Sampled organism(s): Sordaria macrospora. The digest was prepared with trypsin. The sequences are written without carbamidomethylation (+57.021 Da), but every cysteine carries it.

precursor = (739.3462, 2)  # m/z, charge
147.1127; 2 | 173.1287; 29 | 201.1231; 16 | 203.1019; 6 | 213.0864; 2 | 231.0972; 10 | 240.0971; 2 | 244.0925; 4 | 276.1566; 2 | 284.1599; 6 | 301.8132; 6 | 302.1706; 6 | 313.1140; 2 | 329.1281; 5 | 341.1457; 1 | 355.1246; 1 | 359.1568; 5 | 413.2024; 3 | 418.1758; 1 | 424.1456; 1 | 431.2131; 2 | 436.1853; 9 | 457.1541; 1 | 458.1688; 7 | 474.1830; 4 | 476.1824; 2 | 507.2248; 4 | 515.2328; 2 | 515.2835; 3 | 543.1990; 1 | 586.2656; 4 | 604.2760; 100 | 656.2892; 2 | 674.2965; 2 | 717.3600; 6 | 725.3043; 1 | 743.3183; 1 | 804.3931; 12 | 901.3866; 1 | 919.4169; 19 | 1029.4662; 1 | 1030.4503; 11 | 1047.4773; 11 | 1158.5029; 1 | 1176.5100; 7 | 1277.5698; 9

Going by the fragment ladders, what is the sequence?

Precursor record: m/z 739.3462 | charge 2+ | neutral mass 1476.678 Da.

y ladder (C-terminus first), start = water + proton (19.018):
y1 147.1127: +128.0949 = K
y2 276.1566: +129.0439 = E
y3 436.1853: +160.0287 = C(+57.02)
y4 507.2248: +71.0395 = A
y5 604.2760: +97.0512 = P
y6 717.3600: +113.0840 = L/I
y7 804.3931: +87.0331 = S
y8 919.4169: +115.0238 = D
y9 1047.4773: +128.0604 = Q
y10 1176.5100: +129.0327 = E
y11 1277.5698: +101.0598 = T
Step from the final y ion to the whole peptide (MH+): 200.12 = a mass that would fit L/I + S, or T + V

From a start of one proton (1.007), the b ions read from the N-terminal end:
b2 201.1231: +200.1158 = a mass that would fit L/I + S, or T + V
b3 302.1706: +101.0475 = T
b4 431.2131: +129.0425 = E
b6 674.2965: +243.0834 = a mass that would fit D + Q, or E + N, or G + W

Putting the steps together: {200.1158}TEQDSLPACEK. This is not a full sequence. Each L may be isoleucine.

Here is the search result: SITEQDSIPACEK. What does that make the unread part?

Gap 200.1158 -> SI (200.116)
Its calculated mass is 1476.677 Da, and the precursor gives 1476.678.

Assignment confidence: 99%
Ions assigned:
y1 147.1127
y2 276.1566
y3 436.1853
y4 507.2248
y5 604.2760
y6 717.3600
y7 804.3931
y8 919.4169
y9 1047.4773
y10 1176.5100
y11 1277.5698
b2 201.1231
b3 302.1706
b4 431.2131
b6 674.2965
y3-H2O 418.1758
y5-H2O 586.2656
y9-H2O 1029.4662
y9-NH3 1030.4503
y9-H2O 2+ 515.2328
y10-H2O 1158.5029
b3-H2O 284.1599
b4-H2O 413.2024
b6-H2O 656.2892
b7-H2O 743.3183
a2 173.1287
int. TE-CO 203.1019
int. TE-H2O 213.0864
int. TE 231.0972
int. QD 244.0925
int. PAC 329.1281
int. TEQ-H2O 341.1457
int. TEQ 359.1568
int. PACE 458.1688
int. TEQD 474.1830